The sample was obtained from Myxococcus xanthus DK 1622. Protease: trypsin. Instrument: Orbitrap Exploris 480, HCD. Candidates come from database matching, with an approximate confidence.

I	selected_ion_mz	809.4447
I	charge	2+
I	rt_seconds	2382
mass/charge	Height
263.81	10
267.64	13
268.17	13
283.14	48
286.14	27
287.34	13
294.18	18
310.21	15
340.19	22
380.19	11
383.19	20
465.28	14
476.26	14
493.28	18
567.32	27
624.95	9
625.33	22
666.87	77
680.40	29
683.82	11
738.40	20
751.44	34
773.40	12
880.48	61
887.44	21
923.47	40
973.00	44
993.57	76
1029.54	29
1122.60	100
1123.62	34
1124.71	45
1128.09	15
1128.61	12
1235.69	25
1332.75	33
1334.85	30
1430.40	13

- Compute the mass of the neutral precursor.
  That works out to 1616.875 Da: (m/z − 1.00728) × 2.

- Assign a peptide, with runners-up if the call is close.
  LGDPIELEALSSVFK
ID confidence: 90%

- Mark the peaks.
  286.14: b3 | 294.18: y2 | 340.19: internal PIE | 383.19: b4 | 567.32: y5 | 625.33: b6 | 666.87: y12++ | 680.40: y6 | 738.40: b7 | 751.44: y7 | 880.48: y8 | 993.57: y9 | 1122.60: y10 | 1235.69: y11 | 1332.75: y12

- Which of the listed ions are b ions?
  b3, b4, b6 and b7.